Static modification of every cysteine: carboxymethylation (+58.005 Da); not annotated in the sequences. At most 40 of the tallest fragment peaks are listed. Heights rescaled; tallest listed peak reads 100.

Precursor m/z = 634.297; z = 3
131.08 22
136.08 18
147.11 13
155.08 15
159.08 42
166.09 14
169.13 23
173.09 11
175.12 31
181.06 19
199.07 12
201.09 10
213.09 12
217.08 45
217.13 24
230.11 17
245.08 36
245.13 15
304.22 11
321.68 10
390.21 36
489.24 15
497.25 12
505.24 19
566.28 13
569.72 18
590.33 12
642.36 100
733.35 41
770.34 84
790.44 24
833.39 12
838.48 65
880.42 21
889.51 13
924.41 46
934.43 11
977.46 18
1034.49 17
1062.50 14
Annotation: 175.12 (y1 +R), 390.21 (y4 +GTG), 505.24 (y5 +D), 733.35 (y7 +VE), 880.42 (y8 +F), 977.46 (y9 +P), 489.24 (y9(2+)), 1034.49 (y10 +G), 566.28 (y11(2+) +P), 497.25 (b5), 770.34 (b8 +SAD), 924.41 (b10 +PG)
Sequence: RGPGESADPGPFVEDGTGR
Posterior probability: 99%
Alternatives: none close
Formula: C79H121N25O30; Theoretical neutral mass: 1899.8711 Da; Share of listed intensity explained: 36%; Backbone bonds with an ion: 9 of 18; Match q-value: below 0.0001; Observed mass: 1899.869 Da

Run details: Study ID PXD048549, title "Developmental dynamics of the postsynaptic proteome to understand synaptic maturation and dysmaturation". Organisms in this study: Callithrix jacchus and Mus musculus. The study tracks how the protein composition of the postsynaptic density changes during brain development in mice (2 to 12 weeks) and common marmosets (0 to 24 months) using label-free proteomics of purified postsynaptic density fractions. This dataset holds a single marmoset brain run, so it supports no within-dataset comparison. Sample details: health: normal; time: adult; extract: postsynaptic density fraction. The protease here was trypsin. Tandem mass spectra were obtained on Q Exactive HF-X by means of HCD fragmentation.